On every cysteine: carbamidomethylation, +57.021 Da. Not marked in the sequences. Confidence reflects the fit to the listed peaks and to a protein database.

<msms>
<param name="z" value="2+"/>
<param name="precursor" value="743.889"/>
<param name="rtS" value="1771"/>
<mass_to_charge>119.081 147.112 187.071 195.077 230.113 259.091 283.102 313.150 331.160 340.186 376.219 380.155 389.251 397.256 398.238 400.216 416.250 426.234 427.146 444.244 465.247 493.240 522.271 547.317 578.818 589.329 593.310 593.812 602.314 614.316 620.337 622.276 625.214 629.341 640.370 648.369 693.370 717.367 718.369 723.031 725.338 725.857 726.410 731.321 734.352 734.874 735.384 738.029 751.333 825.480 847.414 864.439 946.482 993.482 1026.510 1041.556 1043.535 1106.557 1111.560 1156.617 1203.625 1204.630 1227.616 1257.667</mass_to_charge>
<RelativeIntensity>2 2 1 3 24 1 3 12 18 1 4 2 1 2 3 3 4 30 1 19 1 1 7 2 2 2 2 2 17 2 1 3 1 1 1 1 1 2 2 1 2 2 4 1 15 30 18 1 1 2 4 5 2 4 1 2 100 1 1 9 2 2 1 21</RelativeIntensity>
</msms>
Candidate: TQTLPVEENVTQK [high, 99%]
Formula: C63H107N17O24; Matched intensity: 64%; Order taken from the database: N9-V10, T11-Q12
Matched peaks:
1043.535 → y9
426.234 → b4-H2O
230.113 → b2
1257.667 → y11
444.244 → b4
331.160 → b3
313.150 → b3-H2O
1156.617 → y10
522.271 → y9²⁺
416.250 → a4
847.414 → y7
376.219 → y3
578.818 → y10²⁺
718.369 → y6
147.112 → y1
946.482 → y8
589.329 → y5
629.341 → y11²⁺
259.091 → int EE
620.337 → y11-H2O²⁺
640.370 → b6
693.370 → y12²⁺
1026.510 → y9-NH3
1111.560 → b10

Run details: The sample: run type: standard. Acquired with HCD fragmentation. Source: synthetic peptides.